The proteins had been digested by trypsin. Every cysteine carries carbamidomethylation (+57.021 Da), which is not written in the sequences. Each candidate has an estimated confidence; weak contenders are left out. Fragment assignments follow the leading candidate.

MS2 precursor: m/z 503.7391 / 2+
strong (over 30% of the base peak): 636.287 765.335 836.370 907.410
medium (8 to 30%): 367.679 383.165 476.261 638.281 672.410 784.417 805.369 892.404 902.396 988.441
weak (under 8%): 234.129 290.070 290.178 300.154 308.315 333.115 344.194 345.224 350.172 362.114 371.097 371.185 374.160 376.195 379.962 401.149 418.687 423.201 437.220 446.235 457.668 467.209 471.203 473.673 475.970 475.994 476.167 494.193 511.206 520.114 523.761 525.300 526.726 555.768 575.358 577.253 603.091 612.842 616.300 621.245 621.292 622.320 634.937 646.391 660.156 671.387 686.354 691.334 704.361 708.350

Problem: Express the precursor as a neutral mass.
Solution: Mass (neutral) 1005.464 Da, computed as (m/z − 1.00728) × 2.

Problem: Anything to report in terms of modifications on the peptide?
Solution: None to report.

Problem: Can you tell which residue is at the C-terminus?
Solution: Residue: arginine (R).

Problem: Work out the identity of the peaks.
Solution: {"y_3": 345.224, "b_4": 371.185, "y_6-18^2+": 374.160, "y_6^2+": 383.165, "y_7^2+": 418.687, "y_4": 476.261, "y_5": 636.287, "y_6": 765.335, "y_7": 836.370, "y_8": 907.410}

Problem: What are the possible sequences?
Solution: VAAECMVAR
How sure: firm

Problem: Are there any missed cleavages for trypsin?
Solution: No site was missed.

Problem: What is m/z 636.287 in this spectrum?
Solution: That peak, m/z 636.287, is y_5: the last 5 residues (CMVAR), charge 1+.